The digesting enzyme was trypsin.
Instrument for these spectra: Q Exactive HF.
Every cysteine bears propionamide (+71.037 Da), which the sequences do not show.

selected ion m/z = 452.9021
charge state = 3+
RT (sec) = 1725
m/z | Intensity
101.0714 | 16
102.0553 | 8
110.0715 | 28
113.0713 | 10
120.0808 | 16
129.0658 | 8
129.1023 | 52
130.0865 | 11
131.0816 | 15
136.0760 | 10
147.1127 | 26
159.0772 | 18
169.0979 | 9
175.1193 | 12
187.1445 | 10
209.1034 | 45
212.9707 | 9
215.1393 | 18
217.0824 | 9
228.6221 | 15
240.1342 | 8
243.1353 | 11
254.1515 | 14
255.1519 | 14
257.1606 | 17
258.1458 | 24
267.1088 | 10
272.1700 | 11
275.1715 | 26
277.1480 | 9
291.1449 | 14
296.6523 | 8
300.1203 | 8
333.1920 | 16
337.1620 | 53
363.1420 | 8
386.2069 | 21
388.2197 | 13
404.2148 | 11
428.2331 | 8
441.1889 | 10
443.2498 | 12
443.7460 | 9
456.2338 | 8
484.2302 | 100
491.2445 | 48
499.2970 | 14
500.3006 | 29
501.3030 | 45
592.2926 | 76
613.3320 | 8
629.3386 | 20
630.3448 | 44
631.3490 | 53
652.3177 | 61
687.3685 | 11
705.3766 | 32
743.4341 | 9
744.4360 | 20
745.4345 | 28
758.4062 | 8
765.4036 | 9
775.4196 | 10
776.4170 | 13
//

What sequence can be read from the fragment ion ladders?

Since the precursor at m/z 452.9021 has charge 3+, its neutral mass is 1355.684 Da.

The y ladder begins at 19.018 (water plus a proton) and is read from the C-terminus:
y1 147.1127: +128.0949 = K
y2 275.1715: +128.0588 = Q
y3 404.2148: +129.0433 = E
y4 491.2445: +87.0297 = S
y5 592.2926: +101.0481 = T
y6 705.3766: +113.0840 = L/I
y7 776.4170: +71.0404 = A
Subtracting the last y ion from MH+: 580.27 = a gap that this step does not resolve

From the N-terminus, the b series, with one proton (1.007) as its origin:
b2 209.1034: +208.0961 = tentatively A + H, order unknown
b3 337.1620: +128.0586 = Q
b4 484.2302: +147.0682 = F
b6 652.3177: +168.0875 = tentatively A + P, order unknown
b7 765.4036: +113.0859 = L/I

Given the precursor mass, the b ion at 484.2302 and the y ion at 776.4170 break bonds that are 97.05 apart: P

Combined: [208.0961]QFPALTSEQK. These steps give only the mass of each gap. L = Leu or Ile.

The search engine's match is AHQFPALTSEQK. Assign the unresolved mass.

- AH: calculated 208.096, observed 208.0961
Whole peptide: calculated 1355.683 Da, measured 1355.684.

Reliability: secure, 99%
Peak labels:
imm. Q: 101.07
imm. E: 102.06
imm. H: 110.07
imm. F: 120.08
y(1)-H2O: 129.10
y(1)-NH3: 130.09
y(1): 147.11
internal PA: 169.10
internal LT-CO: 187.14
b(2): 209.10
internal LT: 215.14
internal SE: 217.08
y(2)-H2O: 257.16
y(2)-NH3: 258.15
y(2): 275.17
b(5)++: 291.14
y(5)++: 296.65
b(3): 337.16
y(3)-H2O: 386.21
y(3): 404.21
y(8)-H2O++: 428.23
a(4): 456.23
b(4): 484.23
y(4): 491.24
y(5): 592.29
b(6): 652.32
y(6)-H2O: 687.37
y(6): 705.38
y(7)-H2O: 758.41
b(7): 765.40
y(7): 776.42